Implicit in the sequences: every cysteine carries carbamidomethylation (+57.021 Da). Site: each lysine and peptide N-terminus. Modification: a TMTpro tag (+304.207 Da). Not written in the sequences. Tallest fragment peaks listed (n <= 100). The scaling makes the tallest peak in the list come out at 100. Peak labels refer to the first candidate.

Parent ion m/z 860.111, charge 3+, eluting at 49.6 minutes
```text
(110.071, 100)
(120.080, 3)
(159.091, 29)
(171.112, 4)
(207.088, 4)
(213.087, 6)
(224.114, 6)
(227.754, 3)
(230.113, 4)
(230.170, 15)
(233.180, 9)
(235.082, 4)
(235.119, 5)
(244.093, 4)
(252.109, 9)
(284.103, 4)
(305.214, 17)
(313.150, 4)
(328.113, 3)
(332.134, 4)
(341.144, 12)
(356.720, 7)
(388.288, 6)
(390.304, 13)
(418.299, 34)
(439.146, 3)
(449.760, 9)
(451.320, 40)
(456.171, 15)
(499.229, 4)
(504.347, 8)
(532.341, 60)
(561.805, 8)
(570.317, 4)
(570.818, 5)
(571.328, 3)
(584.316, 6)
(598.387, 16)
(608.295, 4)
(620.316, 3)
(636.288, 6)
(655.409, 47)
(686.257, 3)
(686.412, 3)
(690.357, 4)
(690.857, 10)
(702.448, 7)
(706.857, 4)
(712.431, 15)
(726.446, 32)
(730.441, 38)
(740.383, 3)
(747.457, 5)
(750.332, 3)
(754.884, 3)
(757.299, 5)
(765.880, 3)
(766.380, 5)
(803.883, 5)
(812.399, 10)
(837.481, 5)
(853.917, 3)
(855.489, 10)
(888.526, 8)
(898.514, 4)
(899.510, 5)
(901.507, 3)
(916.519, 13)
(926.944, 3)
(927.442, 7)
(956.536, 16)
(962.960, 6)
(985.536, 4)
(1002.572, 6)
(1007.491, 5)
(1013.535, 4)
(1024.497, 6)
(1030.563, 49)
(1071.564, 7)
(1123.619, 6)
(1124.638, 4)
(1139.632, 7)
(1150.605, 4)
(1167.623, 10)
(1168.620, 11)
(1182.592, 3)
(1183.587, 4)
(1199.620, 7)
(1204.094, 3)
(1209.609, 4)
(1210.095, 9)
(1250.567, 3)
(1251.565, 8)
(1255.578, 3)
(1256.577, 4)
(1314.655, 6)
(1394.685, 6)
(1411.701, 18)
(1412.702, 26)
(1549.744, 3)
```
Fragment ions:
  451.320 y1 +K
  598.387 y2 +F
  655.409 y3 +G
  726.446 y4 +A
  855.489 y5 +E
  956.536 y6 +T
  1071.564 y7 +D
  1199.620 y8 +Q
  1314.655 y9 +D
  1411.701 y10 +P
  418.299 b1 +L
  532.341 b2 +N
  730.441 b4 +PT
  916.519 b5 +W
  1030.563 b6 +N
  1167.623 b7 +H
  584.316 b7++
  690.357 b9++ +PD
  926.944 b13++
  837.481 y5-H2O
  1182.592 y8-NH3
  1394.685 y10-NH3
  765.880 y11-H2O++
  712.431 b4-H2O
  898.514 b5-H2O
  1013.535 b6-NH3
  1150.605 b7-NH3
  390.304 a1
  504.347 a2
  702.448 a4
  888.526 a5
  1002.572 a6
  1139.632 a7
  213.087 int. PD
  224.114 int. NH-CO
  235.119 int. HP
  244.093 int. DQ
  252.109 int. NH
  313.150 int. NPT
  341.144 int. PDQ
  456.171 int. PDQD
  499.229 int. NPTW
  636.288 int. PTWNH
  686.257 int. PDQDTE
  110.071 immonium H
  120.080 immonium F
  159.091 immonium W
  305.214 whole tag
  766.380 y11-H2O++ isotope
  899.510 b5-H2O isotope
  1168.620 b7 isotope
  1183.587 y8-NH3 isotope
  1412.702 y10 isotope
Possible identities:
#1 LNPTWNHPDQDTEAGFK [99%]
Calculated monoisotopic mass: 2577.3109 Da; Bond coverage: 15 of 16; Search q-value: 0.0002; Order taken from the database: P3-T4

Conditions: The sample material stems from Homo sapiens. The digestion used trypsin. Fragmentation mode: HCD.